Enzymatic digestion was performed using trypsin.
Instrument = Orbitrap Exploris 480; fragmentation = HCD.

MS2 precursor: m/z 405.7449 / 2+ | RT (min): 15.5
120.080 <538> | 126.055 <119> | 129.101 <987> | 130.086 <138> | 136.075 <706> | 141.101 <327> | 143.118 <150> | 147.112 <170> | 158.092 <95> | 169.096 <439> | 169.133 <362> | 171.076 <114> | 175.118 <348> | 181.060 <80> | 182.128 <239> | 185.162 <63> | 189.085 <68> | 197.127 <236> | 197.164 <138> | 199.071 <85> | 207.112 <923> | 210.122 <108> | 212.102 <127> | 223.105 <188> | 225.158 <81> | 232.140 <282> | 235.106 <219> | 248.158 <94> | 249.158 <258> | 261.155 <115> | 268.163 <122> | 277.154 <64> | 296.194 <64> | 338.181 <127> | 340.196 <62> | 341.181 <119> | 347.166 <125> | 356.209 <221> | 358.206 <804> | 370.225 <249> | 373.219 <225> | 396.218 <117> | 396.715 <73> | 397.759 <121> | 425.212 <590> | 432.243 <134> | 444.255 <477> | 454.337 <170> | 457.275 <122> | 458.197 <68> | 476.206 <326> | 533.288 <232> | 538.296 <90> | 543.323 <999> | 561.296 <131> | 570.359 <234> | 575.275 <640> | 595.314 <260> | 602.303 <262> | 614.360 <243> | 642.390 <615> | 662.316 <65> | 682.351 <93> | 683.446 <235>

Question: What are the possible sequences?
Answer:
* APVVAPTR, 0.99

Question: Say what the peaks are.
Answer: 543.323 -> y5, 642.390 -> y6, 444.255 -> y4, 169.096 -> b2, 175.118 -> y1, 141.101 -> a2, 370.225 -> y7(2+), 373.219 -> y3, 268.163 -> b3, 158.092 -> y1-NH3, 296.194 -> internal-PVV